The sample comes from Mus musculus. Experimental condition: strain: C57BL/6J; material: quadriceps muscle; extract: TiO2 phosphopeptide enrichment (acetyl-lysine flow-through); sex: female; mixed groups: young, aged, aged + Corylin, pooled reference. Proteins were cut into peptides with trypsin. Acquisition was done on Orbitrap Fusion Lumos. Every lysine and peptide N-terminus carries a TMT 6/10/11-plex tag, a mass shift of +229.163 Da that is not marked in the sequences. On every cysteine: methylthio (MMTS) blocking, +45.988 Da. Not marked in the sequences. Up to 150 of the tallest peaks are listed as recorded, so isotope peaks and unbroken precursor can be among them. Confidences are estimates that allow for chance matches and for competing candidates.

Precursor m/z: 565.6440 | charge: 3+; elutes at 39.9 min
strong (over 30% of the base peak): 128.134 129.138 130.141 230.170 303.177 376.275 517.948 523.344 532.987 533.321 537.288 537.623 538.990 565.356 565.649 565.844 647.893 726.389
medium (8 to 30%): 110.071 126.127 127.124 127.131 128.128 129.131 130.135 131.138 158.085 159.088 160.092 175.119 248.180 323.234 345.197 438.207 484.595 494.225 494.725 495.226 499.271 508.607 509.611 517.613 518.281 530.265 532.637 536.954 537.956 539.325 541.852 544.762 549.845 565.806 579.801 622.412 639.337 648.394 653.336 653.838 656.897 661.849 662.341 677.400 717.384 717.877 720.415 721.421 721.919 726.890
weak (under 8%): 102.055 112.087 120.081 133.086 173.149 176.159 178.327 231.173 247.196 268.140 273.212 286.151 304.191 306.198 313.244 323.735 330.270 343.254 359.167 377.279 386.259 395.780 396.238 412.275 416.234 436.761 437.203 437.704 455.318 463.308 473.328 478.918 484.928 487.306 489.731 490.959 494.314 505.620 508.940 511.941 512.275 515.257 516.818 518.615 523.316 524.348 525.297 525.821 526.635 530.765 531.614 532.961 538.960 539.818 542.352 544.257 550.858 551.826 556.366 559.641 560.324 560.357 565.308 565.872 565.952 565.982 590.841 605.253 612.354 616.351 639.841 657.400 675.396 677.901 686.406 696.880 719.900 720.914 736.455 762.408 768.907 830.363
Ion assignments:
175.119  y1 +R
303.177  y2 +Q
515.257  y4 +PD
436.761  y5^2+ +K
549.845  y7^2+ +LL
416.234  b2 +AD
590.841  b6^2+
696.880  b8^2+ +PD
286.151  y2-NH3
499.271  b3-H3PO4
612.354  b4-H3PO4
541.852  b6-H3PO4^2+
647.893  b8-H3PO4^2+
273.212  a1
532.987  precursor-H3PO4^3+
559.641  precursor-H2O^3+
565.649  precursor^3+
112.087  imm. R-NH3
230.170  intact tag
126.127  tag reporter
127.124  tag reporter
127.131  tag reporter
128.128  tag reporter
128.134  tag reporter
129.131  tag reporter
129.138  tag reporter
130.135  tag reporter
130.141  tag reporter
131.138  tag reporter
231.173  intact tag isotope
533.321  precursor-H3PO4^3+ isotope
542.352  b6-H3PO4^2+ isotope
648.394  b8-H3PO4^2+ isotope
Peptide matches:
1. ADT[Phospho]LLKPDQR [0.95]
Mods: phosphorylation on T3
Formula: C65[13C]8H126N17[15N]2O24P
Monoisotopic mass: 1693.9170 Da
Matched intensity: 36%
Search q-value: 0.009